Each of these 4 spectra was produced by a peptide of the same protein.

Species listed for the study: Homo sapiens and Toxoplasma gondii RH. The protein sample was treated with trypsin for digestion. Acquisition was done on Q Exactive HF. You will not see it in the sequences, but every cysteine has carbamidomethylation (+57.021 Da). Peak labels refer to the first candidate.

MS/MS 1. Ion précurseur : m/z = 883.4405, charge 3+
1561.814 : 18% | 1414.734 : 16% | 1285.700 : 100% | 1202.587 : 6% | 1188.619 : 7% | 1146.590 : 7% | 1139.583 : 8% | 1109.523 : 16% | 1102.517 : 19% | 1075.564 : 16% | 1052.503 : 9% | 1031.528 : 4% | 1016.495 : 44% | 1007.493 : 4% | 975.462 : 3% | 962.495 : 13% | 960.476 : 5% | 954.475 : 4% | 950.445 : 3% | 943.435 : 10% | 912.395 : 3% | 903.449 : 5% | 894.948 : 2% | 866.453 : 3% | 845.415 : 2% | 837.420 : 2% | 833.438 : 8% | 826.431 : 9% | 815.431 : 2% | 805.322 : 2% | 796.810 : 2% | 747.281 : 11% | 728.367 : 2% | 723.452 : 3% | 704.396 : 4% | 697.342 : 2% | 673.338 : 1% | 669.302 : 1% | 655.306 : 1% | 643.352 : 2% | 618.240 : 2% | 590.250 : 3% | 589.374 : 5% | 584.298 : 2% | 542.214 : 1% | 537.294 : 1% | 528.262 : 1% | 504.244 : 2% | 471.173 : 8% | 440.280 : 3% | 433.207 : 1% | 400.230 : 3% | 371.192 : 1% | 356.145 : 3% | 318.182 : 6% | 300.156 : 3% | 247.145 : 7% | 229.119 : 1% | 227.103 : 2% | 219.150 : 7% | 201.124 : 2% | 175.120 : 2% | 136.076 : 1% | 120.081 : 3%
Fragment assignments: 589.374 = y5 | 704.396 = y6 | 833.438 = y7 | 1075.564 = y9 | 1285.700 = y11 | 643.352 = y11²⁺ | 1414.734 = y12 | 1561.814 = y13 | 903.449 = y15²⁺ | 1016.495 = y17²⁺ | 1109.523 = y19²⁺ | 247.145 = b2 | 318.182 = b3 | 815.431 = y7-H2O | 1007.493 = y17-H2O²⁺ | 219.150 = a2 | 201.124 = int(ID-CO) | 227.103 = int(PE) | 229.119 = int(ID) | 300.156 = int(AID) | 356.145 = int(PEE) | 371.192 = int(AIDA) | 471.173 = int(PEED) | 618.240 = int(PEEDF) | 697.342 = int(PLLEED) | 747.281 = int(PEEDFE) | 120.081 = Imm-F
Leading candidate: FVAIDAPEEDFEPLLEEDKEGKK
Est. probability: 0.99
Alternative assignments: none

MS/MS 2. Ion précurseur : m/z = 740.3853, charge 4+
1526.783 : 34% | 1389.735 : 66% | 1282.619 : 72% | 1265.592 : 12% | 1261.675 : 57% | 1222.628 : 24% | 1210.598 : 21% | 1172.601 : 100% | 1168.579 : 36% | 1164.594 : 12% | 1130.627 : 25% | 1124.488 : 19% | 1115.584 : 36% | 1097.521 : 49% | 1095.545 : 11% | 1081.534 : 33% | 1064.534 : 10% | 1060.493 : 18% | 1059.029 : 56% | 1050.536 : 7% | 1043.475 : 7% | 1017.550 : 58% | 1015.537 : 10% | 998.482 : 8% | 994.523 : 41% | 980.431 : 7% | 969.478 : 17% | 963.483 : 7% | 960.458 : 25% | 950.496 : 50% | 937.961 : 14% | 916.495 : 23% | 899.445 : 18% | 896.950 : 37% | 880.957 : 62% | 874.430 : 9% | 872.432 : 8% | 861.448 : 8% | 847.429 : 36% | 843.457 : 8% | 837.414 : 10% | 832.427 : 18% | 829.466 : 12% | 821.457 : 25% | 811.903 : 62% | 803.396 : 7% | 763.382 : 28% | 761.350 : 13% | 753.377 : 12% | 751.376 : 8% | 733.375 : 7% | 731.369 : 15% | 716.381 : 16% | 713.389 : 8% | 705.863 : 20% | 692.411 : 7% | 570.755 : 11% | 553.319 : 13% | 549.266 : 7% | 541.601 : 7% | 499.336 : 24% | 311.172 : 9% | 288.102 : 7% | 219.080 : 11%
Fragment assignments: 553.319 = y4 | 716.381 = y5 | 829.466 = y6 | 916.495 = y7 | 1017.550 = y8 | 1130.627 = y9 | 1261.675 = y10 | 1389.735 = y11 | 1526.783 = y12 | 832.427 = y13²⁺ | 880.957 = y14²⁺ | 937.961 = y15²⁺ | 994.523 = y16²⁺ | 1059.029 = y17²⁺ | 1115.584 = y18²⁺ | 1172.601 = y19²⁺ | 847.429 = y21³⁺ | 219.080 = b2 | 872.432 = y14-NH3²⁺ | 1050.536 = y17-NH3²⁺ | 288.102 = b3-H2O | 311.172 = int(PVN)
Leading candidate: M(ox)ASLPVNLELNPHHQMITSLYHLQR
Est. probability: 0.99
Alternative assignments: none

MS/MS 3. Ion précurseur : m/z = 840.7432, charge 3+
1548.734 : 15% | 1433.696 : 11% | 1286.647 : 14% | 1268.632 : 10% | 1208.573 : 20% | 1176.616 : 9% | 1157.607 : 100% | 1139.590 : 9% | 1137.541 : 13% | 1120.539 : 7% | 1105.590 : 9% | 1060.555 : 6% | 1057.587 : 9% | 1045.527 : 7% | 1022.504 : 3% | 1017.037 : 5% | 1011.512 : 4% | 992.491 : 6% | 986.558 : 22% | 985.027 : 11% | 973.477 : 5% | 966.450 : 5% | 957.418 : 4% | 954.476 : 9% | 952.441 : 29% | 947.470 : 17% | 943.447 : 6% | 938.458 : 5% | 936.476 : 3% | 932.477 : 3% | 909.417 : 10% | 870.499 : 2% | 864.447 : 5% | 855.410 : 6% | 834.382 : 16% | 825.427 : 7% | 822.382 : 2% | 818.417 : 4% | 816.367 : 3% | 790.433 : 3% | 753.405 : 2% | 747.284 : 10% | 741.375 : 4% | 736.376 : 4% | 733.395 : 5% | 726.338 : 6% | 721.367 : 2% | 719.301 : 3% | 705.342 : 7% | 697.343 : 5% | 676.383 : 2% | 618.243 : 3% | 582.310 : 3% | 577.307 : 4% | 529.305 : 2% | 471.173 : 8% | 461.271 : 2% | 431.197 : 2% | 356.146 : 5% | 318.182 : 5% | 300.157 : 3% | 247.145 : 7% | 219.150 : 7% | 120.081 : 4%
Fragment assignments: 461.271 = y4 | 705.342 = y6 | 834.382 = y7 | 947.470 = y8 | 1060.555 = y9 | 1157.607 = y10 | 1286.647 = y11 | 1548.734 = y13 | 952.441 = y16²⁺ | 1137.541 = y20²⁺ | 247.145 = b2 | 318.182 = b3 | 816.367 = y7-H2O | 1139.590 = y10-H2O | 1268.632 = y11-H2O | 943.447 = y16-H2O²⁺ | 219.150 = a2 | 300.157 = int(AID) | 356.146 = int(PEE) | 471.173 = int(PEED) | 582.310 = int(PLLEE) | 618.243 = int(PEEDF) | 697.343 = int(PLLEED) | 747.284 = int(PEEDFE) | 120.081 = Imm-F
Leading candidate: FVAIDAPEEDFEPLLEEDKEGK
Est. probability: 0.99
Alternative assignments: none
Probably mixed in: EVPFADLSNMEIGMK/2 at m/z 840.91, with 822.382 = y7 | 909.417 = y8 | 1022.504 = y9 | 1208.573 = y11

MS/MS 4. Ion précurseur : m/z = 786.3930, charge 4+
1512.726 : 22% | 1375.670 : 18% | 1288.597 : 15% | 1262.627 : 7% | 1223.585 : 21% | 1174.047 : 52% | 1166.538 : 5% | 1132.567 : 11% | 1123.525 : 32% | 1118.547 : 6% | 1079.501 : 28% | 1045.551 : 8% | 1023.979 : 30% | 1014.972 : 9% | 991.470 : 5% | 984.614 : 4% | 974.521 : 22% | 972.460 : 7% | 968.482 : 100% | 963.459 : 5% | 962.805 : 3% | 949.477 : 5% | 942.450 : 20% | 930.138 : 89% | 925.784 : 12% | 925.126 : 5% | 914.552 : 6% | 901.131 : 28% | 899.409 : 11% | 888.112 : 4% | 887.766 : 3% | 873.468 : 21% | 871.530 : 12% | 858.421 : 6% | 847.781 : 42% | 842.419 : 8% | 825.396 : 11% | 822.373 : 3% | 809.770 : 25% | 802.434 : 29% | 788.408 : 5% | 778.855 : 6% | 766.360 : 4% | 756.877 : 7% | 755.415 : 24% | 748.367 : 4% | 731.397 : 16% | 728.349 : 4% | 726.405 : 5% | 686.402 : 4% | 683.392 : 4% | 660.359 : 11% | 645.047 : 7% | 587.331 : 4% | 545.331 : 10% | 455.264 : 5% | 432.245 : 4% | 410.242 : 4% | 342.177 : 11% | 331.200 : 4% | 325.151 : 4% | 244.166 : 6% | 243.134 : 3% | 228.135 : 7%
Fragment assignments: 244.166 = y2 | 331.200 = y3 | 432.245 = y4 | 545.331 = y5 | 660.359 = y6 | 731.397 = y7 | 802.434 = y8 | 873.468 = y9 | 974.521 = y10 | 1045.551 = y11 | 1375.670 = y14 | 1512.726 = y15 | 756.877 = y15²⁺ | 825.396 = y16²⁺ | 942.450 = y18²⁺ | 1023.979 = y19²⁺ | 1123.525 = y21²⁺ | 1174.047 = y22²⁺ | 1223.585 = y23²⁺ | 228.135 = b2 | 342.177 = b3 | 455.264 = b4 | 748.367 = y15-NH3²⁺ | 1014.972 = y19-H2O²⁺ | 1079.501 = y20-NH3²⁺ | 325.151 = b3-NH3 | 243.134 = int(LE)
Leading candidate: LNNLLEVTAQYAYHHNESATAAADLTSPK
Est. probability: 0.99
Alternative assignments: none

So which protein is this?
Heat shock protein 90, putative (BN1205_014980, A0A0F7UMP6, Toxoplasma gondii).

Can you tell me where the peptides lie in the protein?
FVAIDAPEEDFEPLLEEDKEGK (636-657), FVAIDAPEEDFEPLLEEDKEGKK (636-658), MASLPVNLELNPHHQMITSLYHLQR (729-753), LNNLLEVTAQYAYHHNESATAAADLTSPK (787-815).

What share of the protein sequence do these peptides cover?
They cover 9% of the protein, 77 of its 861 residues.